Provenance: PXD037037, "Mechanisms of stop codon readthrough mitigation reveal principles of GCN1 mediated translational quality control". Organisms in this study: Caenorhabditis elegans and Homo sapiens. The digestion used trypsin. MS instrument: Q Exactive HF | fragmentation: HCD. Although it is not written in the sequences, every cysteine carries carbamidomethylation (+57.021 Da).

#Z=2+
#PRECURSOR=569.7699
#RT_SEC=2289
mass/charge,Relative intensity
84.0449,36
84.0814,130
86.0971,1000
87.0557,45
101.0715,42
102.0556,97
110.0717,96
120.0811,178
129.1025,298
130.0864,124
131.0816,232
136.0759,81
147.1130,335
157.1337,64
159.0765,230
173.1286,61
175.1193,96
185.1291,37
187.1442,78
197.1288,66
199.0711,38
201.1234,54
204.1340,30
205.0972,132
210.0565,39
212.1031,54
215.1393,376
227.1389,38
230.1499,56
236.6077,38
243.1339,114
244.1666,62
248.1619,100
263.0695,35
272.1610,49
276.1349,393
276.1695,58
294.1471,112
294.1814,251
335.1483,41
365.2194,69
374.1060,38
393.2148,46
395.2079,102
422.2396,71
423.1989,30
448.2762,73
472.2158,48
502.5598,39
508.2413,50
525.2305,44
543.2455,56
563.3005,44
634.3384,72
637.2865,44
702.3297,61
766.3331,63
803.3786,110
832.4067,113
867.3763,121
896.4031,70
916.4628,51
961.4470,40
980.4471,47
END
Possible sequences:
* LEDM(ox)ADSITK [99%]
Modified residues: oxidation on M4 | Molecular formula: C46H79N11O20S | Share of listed intensity explained: 45% | Neutral mass: 1137.525 Da | Order taken from the database: L1-E2, D3-M4, S7-I8
Assigned peaks:
immonium E-H2O 84.0449
immonium K-NH3 84.0814
immonium L/I 86.0971
immonium E 102.0556
y1-H2O+ 129.1025
y1-NH3+ 130.0864
y1+ 147.1130
a2+ 215.1393
y2-H2O+ 230.1499
b2+ 243.1339
y2+ 248.1619
y4+ 448.2762
y5+ 563.3005
y6+ 634.3384
y8-CH4SO+ 832.4067
y8+ 896.4031
y9-CH4SO+ 961.4470